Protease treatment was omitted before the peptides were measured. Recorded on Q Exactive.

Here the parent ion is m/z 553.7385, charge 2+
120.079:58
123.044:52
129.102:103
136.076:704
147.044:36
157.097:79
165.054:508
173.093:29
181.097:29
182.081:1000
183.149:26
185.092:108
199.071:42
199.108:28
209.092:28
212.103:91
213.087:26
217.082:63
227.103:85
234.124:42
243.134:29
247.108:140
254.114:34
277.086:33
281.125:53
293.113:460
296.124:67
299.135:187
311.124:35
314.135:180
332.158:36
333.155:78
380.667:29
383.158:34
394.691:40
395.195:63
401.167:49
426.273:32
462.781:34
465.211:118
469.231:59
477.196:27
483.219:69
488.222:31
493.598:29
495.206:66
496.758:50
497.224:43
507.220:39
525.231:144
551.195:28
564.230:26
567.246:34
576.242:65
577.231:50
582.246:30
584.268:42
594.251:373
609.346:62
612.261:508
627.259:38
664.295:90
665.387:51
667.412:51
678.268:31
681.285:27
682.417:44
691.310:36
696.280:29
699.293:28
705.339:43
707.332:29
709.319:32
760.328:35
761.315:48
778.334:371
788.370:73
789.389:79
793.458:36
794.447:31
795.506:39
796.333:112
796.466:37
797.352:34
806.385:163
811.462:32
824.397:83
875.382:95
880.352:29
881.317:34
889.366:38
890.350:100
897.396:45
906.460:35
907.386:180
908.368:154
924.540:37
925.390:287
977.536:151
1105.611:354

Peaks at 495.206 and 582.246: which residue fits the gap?
Gap: 87.040 | Match: serine (S) | Residue mass: 87.032

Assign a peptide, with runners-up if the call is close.
SPEPNSPSEY (98%)

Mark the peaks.
- y1, 182.081
- y2, 311.124
- y4, 495.206
- y5, 582.246
- y6, 696.280
- b2, 185.092
- b3, 314.135
- b5, 525.231
- b6, 612.261
- b7, 709.319
- b9, 925.390
- y2-H2O, 293.113
- y4-H2O, 477.196
- y5-H2O, 564.230
- y6-H2O, 678.268
- b3-H2O, 296.124
- b5-H2O, 507.220
- b6-H2O, 594.251
- b7-H2O, 691.310
- b8-H2O, 778.334
- b9-H2O, 907.386
- b9-NH3, 908.368
- a2, 157.097
- a6, 584.268
- a9, 897.396
- internal SE-H2O, 199.071
- internal PE-CO, 199.108
- internal PE-H2O, 209.092
- internal PN, 212.103
- internal SE, 217.082
- internal PE, 227.103
- internal PNS-H2O, 281.125
- internal PNS, 299.135
- internal SPSE, 401.167
- internal PNSPS, 483.219
- Imm-Y, 136.076